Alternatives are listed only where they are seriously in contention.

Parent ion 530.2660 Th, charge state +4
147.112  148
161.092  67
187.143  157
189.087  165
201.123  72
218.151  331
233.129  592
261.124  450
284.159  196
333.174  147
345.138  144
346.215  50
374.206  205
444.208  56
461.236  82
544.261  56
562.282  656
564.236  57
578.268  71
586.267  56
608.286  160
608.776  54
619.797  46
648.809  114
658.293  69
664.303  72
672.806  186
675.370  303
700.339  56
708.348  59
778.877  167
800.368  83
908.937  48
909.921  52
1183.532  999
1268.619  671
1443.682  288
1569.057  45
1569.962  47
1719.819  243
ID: no confident match
Neutral mass: 2117.035 Da

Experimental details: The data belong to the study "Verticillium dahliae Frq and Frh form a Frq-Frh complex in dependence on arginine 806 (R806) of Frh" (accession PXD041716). Organism: Verticillium dahliae JR2. Sample conditions: strain: JR2; material: mycelium; medium: simulated xylem medium; time: 2 days; extract: GFP pull-down eluate. The protein sample was treated with trypsin for digestion. MS instrument: Q Exactive HF. Fragment m/z values are singly charged equivalents where a charge could be assigned, and as recorded otherwise.